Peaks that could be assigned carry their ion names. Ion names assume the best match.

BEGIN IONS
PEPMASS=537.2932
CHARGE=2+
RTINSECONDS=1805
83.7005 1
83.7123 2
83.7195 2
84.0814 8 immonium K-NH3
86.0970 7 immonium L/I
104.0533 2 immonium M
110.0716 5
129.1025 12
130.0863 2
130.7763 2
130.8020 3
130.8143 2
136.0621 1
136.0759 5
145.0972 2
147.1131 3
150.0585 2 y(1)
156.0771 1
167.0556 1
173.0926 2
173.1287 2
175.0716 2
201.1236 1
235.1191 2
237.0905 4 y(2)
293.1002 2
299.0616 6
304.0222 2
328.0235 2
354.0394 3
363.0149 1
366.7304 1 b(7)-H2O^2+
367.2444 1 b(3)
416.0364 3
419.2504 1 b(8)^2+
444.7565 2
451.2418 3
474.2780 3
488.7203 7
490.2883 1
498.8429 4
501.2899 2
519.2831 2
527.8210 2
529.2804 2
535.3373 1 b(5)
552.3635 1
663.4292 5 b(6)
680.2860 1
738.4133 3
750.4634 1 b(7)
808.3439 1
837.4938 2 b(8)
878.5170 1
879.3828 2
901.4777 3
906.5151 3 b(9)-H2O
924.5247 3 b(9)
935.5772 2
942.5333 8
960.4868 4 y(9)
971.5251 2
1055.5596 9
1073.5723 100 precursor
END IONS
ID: LPRPAKSSSM (90%)
Bond coverage: 7 of 9; From protein: Neuron navigator 1 (NAV1, Q8NEY1); Protein's organism: Homo sapiens; Observed mass: 1072.572 Da; Residues whose order the peaks leave open: P2-R3, P4-A5

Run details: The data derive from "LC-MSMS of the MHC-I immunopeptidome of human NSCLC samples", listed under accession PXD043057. Species: Homo sapiens. The sample: material: lung tumor tissue; clinical group: non-small cell lung carcinoma; extract: MHC class I immunoprecipitation (W6/32), eluted peptides. Protease: none. Analysis was carried out on orbitrap.